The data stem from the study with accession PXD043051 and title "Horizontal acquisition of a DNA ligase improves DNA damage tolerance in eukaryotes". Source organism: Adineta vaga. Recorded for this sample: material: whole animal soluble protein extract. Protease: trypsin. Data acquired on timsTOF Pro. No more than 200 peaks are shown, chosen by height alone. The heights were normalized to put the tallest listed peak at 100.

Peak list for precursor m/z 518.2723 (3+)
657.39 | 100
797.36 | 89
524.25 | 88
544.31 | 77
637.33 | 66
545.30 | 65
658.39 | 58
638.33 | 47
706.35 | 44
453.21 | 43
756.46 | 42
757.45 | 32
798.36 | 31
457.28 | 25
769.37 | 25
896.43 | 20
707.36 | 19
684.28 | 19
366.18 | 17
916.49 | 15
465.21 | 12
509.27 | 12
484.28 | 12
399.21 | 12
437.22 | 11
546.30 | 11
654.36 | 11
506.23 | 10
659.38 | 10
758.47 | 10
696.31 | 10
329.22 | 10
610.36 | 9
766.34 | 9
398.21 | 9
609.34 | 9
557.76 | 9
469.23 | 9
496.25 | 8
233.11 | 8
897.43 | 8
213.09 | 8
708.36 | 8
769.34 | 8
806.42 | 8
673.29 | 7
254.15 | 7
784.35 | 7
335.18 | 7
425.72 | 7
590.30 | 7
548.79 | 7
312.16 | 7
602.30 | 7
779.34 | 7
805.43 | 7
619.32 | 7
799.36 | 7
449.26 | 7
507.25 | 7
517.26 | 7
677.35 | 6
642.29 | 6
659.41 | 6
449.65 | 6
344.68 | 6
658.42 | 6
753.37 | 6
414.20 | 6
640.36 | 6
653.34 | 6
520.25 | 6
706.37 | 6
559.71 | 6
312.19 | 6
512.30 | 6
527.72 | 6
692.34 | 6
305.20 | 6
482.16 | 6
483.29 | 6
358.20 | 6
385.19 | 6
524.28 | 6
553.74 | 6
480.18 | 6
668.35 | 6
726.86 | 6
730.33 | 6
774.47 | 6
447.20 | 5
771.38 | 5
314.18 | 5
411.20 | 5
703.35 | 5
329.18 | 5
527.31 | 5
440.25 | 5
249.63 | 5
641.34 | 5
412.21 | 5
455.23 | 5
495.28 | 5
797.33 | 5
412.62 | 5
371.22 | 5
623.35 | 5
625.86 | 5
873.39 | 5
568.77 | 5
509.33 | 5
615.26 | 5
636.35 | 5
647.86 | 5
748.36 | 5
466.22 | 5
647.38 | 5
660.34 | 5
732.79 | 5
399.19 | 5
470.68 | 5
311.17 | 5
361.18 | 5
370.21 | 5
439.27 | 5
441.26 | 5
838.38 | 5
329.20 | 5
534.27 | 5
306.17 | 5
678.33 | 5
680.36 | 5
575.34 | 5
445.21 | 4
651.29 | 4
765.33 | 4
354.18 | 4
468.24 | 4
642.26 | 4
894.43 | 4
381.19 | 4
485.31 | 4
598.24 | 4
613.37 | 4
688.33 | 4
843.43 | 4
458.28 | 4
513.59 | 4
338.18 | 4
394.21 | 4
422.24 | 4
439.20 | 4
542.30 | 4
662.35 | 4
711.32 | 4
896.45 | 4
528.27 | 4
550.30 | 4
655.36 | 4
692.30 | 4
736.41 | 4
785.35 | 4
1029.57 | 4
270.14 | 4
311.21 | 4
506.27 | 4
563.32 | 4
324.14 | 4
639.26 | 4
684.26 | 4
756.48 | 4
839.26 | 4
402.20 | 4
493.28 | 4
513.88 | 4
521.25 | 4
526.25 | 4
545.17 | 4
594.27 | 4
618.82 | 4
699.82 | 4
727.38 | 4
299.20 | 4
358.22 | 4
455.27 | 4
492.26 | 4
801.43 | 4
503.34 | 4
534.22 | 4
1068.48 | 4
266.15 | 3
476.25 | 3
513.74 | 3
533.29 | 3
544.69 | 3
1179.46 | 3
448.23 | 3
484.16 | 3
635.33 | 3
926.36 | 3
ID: SIHDALC[Carbamidomethyl]VLSQT[Dehydrated]VK (0.85)
Modified residues: carbamidomethylation on C7 and dehydration on T12
Formula: C67H113N19O21S
Explained intensity: 42%
Bond coverage: 9 of 13
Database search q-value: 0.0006
Neutral mass: 1551.795 Da
Order not shown by the fragments: S1-H3, T12-K14
Assigned peaks: {"311.17": "internal QT[Dehydrated]V", "311.21": "y3-H2O", "312.19": "y3-NH3", "329.18": "internal LSQ", "329.20": "y6 2+", "329.22": "y3", "338.18": "b3", "366.18": "internal IHD", "437.22": "internal IHDA", "439.27": "y4-H2O", "440.25": "y4-NH3", "453.21": "b4", "457.28": "y4", "458.28": "y4 M+1", "496.25": "b9-H2O 2+", "506.23": "b5-H2O", "524.25": "b5", "544.31": "y5", "609.34": "a6", "619.32": "b6-H2O", "637.33": "b6", "638.33": "b6 M+1", "640.36": "y6-NH3", "657.39": "y6", "756.46": "y7", "769.37": "a7", "779.34": "b7-H2O", "797.36": "b7", "798.36": "b7 M+1", "896.43": "b8", "897.43": "b8 M+1", "916.49": "y8", "1029.57": "y9"}